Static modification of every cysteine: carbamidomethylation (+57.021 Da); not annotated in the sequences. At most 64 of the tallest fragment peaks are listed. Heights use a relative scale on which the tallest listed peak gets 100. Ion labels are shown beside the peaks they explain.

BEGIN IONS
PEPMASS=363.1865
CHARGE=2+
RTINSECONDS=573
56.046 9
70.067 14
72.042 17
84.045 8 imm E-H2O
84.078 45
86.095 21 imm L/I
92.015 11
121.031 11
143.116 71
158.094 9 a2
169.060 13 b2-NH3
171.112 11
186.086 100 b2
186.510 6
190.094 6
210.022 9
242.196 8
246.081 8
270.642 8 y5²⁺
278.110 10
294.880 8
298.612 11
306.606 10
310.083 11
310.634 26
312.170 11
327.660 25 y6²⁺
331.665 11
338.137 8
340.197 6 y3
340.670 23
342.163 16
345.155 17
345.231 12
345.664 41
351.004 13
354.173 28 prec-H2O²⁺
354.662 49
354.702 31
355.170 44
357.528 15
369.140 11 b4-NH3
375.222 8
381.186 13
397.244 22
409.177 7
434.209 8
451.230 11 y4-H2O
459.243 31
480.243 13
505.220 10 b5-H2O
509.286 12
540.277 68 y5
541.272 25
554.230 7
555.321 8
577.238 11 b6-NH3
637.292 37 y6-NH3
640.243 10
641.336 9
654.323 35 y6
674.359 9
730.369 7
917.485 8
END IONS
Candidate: ANAEHAL
Chance of being right: 70%

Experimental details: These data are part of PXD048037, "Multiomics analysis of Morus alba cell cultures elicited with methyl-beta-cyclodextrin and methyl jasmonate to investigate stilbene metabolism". Species: Morus alba. Sample conditions: material: suspension culture cells; extract: total protein, phenol extraction, tryptic digest. The protease used was trypsin. The measurements used 6550 iFunnel Q-TOF LC/MS as the mass spectrometer and CID for fragmentation.